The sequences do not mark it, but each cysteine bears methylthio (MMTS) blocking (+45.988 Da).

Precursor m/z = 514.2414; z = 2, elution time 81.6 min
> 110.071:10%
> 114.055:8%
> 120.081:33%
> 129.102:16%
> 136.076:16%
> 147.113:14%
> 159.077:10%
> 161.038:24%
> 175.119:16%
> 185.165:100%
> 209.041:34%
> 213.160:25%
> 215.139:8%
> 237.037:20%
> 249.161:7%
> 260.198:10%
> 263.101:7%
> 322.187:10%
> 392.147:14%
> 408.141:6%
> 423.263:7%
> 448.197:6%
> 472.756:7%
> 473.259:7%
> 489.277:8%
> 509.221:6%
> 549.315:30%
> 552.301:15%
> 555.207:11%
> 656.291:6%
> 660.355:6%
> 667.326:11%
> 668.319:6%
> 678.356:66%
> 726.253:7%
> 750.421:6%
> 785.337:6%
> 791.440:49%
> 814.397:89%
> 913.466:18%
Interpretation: SCIENIFR
Estimated confidence: 0.99
Other possibilities: -
Theoretical neutral mass: 1026.4627 Da
Mass error: +5.4 ppm
Intensity explained: 34%
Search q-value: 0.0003
From protein: Inositol-3-phosphate synthase 1 (Isyna1, Q6AYK3)
Protein's organism: Rattus norvegicus
Observed mass: 1026.468 Da
Order not fixed by the main ion series: S1-C2, N5-I6
Explained peaks: 120.081 immonium F | 175.119 y1 | 209.041 a2 | 237.037 b2 | 322.187 y2 | 549.315 y4 | 678.356 y5 | 791.440 y6

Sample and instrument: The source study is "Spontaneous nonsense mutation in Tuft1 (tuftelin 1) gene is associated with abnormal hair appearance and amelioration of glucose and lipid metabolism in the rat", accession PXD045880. In terms of species, the sample is from Rattus norvegicus. The sample: strain: BXH6 recombinant inbred; material: liver; genotype: Tuft1 nonsense mutant. Digestion protease: trypsin. Instrument: Orbitrap Exploris 480; fragmentation: HCD.